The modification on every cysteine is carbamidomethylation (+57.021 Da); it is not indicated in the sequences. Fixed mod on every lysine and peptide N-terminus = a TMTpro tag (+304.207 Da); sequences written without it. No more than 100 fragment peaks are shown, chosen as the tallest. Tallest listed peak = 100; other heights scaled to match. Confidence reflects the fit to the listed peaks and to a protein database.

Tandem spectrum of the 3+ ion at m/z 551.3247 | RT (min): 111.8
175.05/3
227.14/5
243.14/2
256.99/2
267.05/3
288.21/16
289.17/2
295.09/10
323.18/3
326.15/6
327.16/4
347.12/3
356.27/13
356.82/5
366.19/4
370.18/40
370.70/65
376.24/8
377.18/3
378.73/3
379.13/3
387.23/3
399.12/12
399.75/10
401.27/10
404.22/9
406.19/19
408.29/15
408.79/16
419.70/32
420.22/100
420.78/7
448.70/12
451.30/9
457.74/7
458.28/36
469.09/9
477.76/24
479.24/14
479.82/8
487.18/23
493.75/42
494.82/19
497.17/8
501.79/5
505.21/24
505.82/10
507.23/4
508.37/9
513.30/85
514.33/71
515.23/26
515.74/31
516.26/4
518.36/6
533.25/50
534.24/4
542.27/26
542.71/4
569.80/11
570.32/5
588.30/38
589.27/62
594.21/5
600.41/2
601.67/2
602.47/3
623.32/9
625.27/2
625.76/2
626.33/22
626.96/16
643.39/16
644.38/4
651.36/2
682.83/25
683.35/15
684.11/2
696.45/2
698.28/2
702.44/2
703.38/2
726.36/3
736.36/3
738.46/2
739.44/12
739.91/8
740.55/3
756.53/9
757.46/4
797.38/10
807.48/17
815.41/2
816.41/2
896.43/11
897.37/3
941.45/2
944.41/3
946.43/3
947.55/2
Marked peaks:
175.05	y1
288.21	y2
401.27	y3
643.39	y5
756.53	y6
378.73	y6^2
406.19	b1
797.38	b4
896.43	b5
448.70	b5^2
505.21	b6^2
569.80	b7^2
682.83	b9^2
739.91	b10^2
507.23	a2
626.33	b8^2 or y5-NH3
644.38	y5 isotope
757.46	y6 isotope
897.37	b5 isotope
Sequence: TEFDVLELLLR
Match confidence: confident
Lower-ranked matches: -
Chemical formula: C70[13C]7H127N15[15N]2O22; Precursor error: +0.3 ppm; Explained intensity: 16%; From protein: Mycobacterial persistence regulator MprA (Two component response transcriptional regulatory protein) (KY5_6432, A0A291QI14); Neutral mass: 1650.952 Da; Order not fixed by the main ion series: E2-D4

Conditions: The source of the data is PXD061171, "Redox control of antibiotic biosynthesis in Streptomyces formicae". The material is from Streptomyces formicae. Recorded for this sample: material: whole-cell biomass; medium: SFM agar; time: 5 days growth. Protease for the digest: trypsin. Instrument: Orbitrap Eclipse (fragmentation by CID). The fragment scans are low resolution (about ±0.5 m/z).